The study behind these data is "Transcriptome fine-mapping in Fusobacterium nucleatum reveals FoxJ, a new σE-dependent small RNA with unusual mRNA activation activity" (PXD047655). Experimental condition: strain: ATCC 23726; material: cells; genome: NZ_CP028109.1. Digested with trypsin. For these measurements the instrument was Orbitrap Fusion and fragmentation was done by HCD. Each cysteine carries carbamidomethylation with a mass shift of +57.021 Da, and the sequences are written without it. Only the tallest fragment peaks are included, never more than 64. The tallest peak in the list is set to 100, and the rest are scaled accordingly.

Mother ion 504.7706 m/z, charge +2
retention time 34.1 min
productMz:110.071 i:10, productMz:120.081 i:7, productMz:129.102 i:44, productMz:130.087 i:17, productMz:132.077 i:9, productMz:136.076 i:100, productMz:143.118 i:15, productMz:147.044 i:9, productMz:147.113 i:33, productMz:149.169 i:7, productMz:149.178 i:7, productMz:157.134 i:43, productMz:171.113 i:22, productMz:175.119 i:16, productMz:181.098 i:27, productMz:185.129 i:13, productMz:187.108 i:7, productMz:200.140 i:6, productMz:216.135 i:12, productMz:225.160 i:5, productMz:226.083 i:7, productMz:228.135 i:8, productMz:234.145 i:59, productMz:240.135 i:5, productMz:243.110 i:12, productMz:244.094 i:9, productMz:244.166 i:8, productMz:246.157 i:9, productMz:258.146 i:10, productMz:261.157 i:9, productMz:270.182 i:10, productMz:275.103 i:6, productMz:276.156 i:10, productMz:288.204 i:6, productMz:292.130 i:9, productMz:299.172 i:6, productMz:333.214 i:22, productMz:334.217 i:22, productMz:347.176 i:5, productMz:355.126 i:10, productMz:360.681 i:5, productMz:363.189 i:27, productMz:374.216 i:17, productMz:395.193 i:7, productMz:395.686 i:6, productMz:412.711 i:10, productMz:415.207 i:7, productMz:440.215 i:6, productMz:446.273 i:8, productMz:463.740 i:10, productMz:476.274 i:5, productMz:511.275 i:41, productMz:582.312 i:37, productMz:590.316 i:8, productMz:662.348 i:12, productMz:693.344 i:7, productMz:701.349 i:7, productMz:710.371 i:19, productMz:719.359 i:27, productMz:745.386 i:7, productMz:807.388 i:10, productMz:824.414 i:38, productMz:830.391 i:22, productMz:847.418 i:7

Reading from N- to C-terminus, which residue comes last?
Arginine, i.e. R.

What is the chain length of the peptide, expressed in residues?
9 residues.

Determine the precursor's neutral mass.
It comes to 1007.527 Da, via (m/z − 1.00728) × 2.

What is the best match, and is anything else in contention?
ALNQAHQAR (confident)

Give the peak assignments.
{"y1": 175.119, "y2": 246.157, "y3": 374.216, "y4": 511.275, "y5": 582.312, "y6": 710.371, "y7": 824.414, "y7++": 412.711, "b2": 185.129, "b3": 299.172, "y6-NH3": 693.344, "y6-NH3++": 347.176, "y7-NH3": 807.388, "a2": 157.134, "immonium H": 110.071}